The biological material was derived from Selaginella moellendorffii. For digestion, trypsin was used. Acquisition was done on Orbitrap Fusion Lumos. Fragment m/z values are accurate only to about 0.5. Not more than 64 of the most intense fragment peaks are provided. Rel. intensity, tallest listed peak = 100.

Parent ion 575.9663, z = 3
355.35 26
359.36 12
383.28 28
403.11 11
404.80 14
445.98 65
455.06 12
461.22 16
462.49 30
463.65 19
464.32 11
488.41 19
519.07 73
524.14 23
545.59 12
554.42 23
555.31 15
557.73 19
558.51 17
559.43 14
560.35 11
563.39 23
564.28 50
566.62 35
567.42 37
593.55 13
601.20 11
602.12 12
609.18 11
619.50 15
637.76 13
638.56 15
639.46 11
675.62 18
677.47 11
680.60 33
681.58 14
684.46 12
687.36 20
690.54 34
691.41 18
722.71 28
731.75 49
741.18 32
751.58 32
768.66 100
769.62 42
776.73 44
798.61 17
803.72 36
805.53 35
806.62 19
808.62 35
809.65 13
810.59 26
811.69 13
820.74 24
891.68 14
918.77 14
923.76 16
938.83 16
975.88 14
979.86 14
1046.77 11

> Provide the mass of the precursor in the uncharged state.
The m/z less the proton mass (1.00728), all multiplied by 3, is 1724.877 Da.

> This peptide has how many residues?
It contains 17 residues.

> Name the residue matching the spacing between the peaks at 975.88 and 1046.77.
Observed 70.89, residue mass 71.04, matched to alanine (A).

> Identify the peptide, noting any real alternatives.
TYGALLGEIGASSM[Oxidation]LAR (secure, 99%)

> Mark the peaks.
359.36 = y3+, 593.55 = y5+, 680.60 = y6+, 751.58 = y7+, 808.62 = y8+, 404.80 = y8++, 554.42 = y11++, 731.75 = y15++, 619.50 = b6+, 805.53 = b8+, 918.77 = b9+, 975.88 = b10+, 1046.77 = b11+, 524.14 = b11++, 567.42 = b12++, 684.46 = b14++, 741.18 = b15++, 776.73 = b16++, 602.12 = b13-H2O++ or y12-H2O++, 681.58 = y6+ isotope, 806.62 = b8+ isotope, 809.65 = y8+ isotope

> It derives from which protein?
H(+)-transporting two-sector ATPase (atp8, F2YIA4), residues 102 to 118.